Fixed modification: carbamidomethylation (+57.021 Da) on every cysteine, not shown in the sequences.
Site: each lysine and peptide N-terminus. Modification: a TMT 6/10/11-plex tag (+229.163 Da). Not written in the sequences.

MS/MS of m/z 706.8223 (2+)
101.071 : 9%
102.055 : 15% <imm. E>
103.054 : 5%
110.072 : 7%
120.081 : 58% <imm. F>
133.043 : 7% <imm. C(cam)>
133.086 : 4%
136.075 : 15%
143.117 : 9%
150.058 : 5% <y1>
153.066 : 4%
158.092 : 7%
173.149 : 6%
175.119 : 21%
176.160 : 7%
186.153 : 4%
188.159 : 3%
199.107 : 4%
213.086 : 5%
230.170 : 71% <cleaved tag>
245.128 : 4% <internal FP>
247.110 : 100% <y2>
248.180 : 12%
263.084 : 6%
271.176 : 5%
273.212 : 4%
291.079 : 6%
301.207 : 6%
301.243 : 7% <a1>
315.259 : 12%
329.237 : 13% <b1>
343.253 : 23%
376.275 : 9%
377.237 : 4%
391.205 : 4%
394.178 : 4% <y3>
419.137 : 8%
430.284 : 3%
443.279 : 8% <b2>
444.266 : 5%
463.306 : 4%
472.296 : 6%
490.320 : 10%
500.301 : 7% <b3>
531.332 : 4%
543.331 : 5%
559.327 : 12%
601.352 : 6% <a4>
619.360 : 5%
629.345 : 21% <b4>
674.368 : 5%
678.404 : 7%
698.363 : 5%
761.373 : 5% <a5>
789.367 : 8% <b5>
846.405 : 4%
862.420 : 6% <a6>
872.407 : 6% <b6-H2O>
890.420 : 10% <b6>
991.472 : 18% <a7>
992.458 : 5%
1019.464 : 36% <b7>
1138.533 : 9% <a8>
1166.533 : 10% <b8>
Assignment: VNGECTEFPM (99%)
Molecular formula: C57[13C]4H94N13[15N]O20S2
Theoretical neutral mass: 1411.6315 Da
Precursor mass error: -1.0 ppm
Precursor neutral mass: 1411.630 Da
Residues the ladder does not order: none

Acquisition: Material from Equus caballus was analysed. Sample details: material: saliva; mixed conditions: acute abdominal disease and healthy horses with pooled internal standard. Protease for the digest: trypsin. MS instrument: Q Exactive Plus.